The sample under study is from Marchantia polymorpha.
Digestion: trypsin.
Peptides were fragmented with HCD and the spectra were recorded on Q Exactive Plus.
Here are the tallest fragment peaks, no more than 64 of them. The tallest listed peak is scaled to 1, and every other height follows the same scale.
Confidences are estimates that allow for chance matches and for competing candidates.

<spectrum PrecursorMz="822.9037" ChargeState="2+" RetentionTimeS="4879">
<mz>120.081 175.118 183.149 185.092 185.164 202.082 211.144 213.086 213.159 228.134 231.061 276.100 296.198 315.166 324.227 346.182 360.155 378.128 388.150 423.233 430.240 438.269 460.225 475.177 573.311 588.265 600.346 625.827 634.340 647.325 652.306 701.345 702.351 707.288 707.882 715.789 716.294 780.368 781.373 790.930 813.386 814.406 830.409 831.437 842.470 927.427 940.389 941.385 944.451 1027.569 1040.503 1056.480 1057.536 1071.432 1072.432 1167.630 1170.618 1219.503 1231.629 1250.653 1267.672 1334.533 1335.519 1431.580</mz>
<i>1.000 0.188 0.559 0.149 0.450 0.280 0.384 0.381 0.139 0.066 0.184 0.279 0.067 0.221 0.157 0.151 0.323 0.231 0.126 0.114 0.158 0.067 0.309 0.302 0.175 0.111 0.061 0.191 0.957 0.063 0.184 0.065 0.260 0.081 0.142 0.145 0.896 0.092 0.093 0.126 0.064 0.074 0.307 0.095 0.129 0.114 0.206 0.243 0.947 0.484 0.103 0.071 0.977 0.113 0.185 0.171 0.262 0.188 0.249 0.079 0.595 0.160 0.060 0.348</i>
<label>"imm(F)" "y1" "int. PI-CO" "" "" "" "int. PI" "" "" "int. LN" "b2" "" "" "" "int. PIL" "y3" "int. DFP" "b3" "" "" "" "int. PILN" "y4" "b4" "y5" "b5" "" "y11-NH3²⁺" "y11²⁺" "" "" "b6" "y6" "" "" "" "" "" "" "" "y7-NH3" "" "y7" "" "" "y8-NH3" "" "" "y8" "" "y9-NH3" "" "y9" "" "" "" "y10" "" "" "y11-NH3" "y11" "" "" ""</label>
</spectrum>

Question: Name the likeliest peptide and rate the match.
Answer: DDFPILNQEINGNR
Reliability: 99%
Looks chimeric with: VIPDFMC[+57.0215]QGGDFTR (2+), giving b2 at 213.159; y3 at 423.233; y6 at 652.306; y8 at 940.389; y9 at 1071.432